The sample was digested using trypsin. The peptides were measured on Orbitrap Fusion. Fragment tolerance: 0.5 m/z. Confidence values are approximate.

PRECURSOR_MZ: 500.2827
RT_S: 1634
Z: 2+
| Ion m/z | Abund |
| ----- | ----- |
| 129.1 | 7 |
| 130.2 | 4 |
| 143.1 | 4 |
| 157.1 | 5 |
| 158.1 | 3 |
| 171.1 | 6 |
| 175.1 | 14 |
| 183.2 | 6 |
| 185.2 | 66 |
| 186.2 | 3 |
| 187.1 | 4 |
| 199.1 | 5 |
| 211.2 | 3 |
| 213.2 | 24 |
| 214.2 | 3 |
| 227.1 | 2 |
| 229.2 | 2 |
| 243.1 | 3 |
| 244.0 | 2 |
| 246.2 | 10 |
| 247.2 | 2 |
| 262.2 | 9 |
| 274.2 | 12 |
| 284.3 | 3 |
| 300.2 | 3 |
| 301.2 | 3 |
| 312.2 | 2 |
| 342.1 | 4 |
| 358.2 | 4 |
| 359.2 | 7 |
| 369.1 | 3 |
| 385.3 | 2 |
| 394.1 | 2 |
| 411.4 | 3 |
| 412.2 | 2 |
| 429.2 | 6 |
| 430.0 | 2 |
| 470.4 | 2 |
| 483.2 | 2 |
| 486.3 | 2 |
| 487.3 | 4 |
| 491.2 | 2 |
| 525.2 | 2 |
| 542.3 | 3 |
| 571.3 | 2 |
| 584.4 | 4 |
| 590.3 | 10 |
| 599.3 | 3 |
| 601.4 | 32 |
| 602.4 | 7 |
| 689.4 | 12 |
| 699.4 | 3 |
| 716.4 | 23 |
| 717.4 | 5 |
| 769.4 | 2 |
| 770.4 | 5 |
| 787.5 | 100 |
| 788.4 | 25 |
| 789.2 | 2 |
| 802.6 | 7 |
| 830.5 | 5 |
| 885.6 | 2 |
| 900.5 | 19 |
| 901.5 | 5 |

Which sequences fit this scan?
VLADNQIAR
Assignment confidence: 99%
Runners-up: none

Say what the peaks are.
* 157.1 = y1-H2O
* 175.1 = y1
* 185.2 = a2
* 213.2 = b2
* 229.2 = y2-NH3
* 246.2 = y2
* 284.3 = b3
* 301.2 = y5++
* 359.2 = y3
* 470.4 = y4-NH3
* 487.3 = y4
* 584.4 = y5-NH3
* 601.4 = y5
* 602.4 = y5 isotope
* 699.4 = y6-NH3
* 716.4 = y6
* 717.4 = y6 isotope
* 769.4 = y7-H2O
* 770.4 = y7-NH3
* 787.5 = y7
* 788.4 = y7 isotope
* 900.5 = y8
* 901.5 = y8 isotope

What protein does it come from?
HAD-superfamily hydrolase, subfamily IIA (MSMEI_0846, I7G2K2), residues 30 to 38.

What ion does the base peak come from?
m/z 787.5 is labelled y7, which refers to the last 7 residues (ADNQIAR), charge 1+.

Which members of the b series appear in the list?
b2 and b3.